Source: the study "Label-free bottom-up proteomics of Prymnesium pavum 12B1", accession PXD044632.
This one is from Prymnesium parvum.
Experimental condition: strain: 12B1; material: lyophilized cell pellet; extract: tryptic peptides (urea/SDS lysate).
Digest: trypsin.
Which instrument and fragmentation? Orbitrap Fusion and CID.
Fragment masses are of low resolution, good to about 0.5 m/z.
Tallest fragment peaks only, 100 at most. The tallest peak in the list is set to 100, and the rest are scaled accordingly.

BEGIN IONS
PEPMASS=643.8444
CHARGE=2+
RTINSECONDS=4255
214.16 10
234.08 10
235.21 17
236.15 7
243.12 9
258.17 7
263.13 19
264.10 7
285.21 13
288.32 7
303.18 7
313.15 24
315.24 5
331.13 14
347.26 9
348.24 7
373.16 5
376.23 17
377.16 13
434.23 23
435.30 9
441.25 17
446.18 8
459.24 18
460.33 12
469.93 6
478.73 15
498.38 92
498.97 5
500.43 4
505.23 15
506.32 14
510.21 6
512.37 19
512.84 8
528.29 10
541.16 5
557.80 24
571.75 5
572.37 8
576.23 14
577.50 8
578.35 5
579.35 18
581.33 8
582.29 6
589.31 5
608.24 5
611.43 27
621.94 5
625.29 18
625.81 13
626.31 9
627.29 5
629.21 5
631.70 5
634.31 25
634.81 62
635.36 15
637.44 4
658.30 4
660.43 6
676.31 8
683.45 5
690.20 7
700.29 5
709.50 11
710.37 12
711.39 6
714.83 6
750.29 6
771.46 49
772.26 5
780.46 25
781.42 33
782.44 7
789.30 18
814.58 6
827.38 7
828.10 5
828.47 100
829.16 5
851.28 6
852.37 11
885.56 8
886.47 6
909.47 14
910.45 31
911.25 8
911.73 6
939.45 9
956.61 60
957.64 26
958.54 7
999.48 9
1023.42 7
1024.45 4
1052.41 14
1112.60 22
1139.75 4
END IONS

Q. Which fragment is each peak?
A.
ion	m/z
y(2) +IR	288.32
y(4) +PI	498.38
y(5) +L	611.43
y(6) +C[Carbamidomethyl]	771.46
y(7) +G	828.47
y(8) +Q	956.61
y(9) 2+ +V	528.29
b(4)	331.13
b(5) +Q	459.24
b(7) +GC[Carbamidomethyl]	676.31
b(8) +L	789.30
b(9) +P	886.47
b(10) +I	999.48
b(11) +I	1112.60
b(3)-H2O	214.16
b(4)-H2O	313.15
b(5)-H2O	441.25
b(7)-H2O	658.30
a(4)	303.18
precursor-H2O 2+	634.81
y(8) iso1	957.64

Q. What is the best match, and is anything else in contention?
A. SGSVQGC[Carbamidomethyl]LPIIR, almost certain

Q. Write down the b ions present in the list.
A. b4, b5, b7, b8, b9, b10 and b11.